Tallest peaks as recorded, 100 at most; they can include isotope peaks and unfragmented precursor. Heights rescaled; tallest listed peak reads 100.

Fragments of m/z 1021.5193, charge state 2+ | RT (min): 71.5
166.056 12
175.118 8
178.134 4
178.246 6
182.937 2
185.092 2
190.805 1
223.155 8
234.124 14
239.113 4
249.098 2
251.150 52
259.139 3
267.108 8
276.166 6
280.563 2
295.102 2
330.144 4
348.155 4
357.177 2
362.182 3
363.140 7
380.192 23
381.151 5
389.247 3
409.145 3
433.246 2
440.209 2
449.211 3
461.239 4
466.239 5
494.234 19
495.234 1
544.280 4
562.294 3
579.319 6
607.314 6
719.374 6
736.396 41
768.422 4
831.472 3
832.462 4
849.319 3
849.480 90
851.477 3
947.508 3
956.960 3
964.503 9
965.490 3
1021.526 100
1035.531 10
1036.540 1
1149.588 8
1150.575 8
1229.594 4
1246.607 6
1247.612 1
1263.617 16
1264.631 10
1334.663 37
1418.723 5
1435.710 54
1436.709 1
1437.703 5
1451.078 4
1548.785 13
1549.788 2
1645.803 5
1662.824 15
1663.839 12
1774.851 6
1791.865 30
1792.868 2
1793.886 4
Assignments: y(7) at 849.48; y(13) at 1435.71; b(2) at 251.15; y(6) at 736.40; y(12) at 1334.66; y(16) at 1791.87; b(3) at 380.19; b(4) at 494.23; y(11) at 1263.62; y(15) at 1662.82; y(14) at 1548.79; y(15) isotope at 1663.84; y(9) at 1035.53; y(11) isotope at 1264.63; y(8) at 964.50; a(2) at 223.16; internal-HE at 267.11; y(10) at 1149.59; y(1) at 175.12; internal-HEN-H2O at 363.14; y(6)-NH3 at 719.37; b(5) at 607.31; y(16)-NH3 at 1774.85; y(11)-NH3 at 1246.61; a(5) at 579.32; y(2) at 276.17; internal-HEN at 381.15; a(4) at 466.24; y(15)-NH3 at 1645.80; internal-LPSY at 461.24; internal-PSY at 348.16; y(7)-NH3 at 832.46; internal-HE-CO at 239.11; internal-PSY-H2O at 330.14; y(7)-H2O at 831.47; b(3)-H2O at 362.18; y(3) at 389.25; y(2)-NH3 at 259.14; y(14) isotope at 1549.79; internal-ENL at 357.18; internal-HE-H2O at 249.10; y(16) isotope at 1792.87; internal-PS at 185.09; y(9) isotope at 1036.54; y(11)-NH3 isotope at 1247.61; b(4) isotope at 495.23; y(13) isotope at 1436.71
Best hit: LHENLTANNADLPSYITR
P(correct): 0.99
Modifications: none | Molecular formula: C88H140N26O30 | Precursor error: +0.6 ppm | Bonds covered: 14 of 17 | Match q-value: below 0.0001 | From protein: V-type proton ATPase subunit C (g.38408, A0A1B6EYU4) | Observed mass: 2041.024 Da | Order not fixed by the main ion series: L1-H2, P13-Y15

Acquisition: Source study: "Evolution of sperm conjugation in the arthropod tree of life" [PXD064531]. Sample conditions: organism: Cuerna striata; material: spermatostyles (pooled from several males); extract: SDS-PAGE gel slice, in-gel tryptic digest; fraction: gel slice 2. Enzyme: trypsin. The peptides were measured on Orbitrap Fusion Lumos.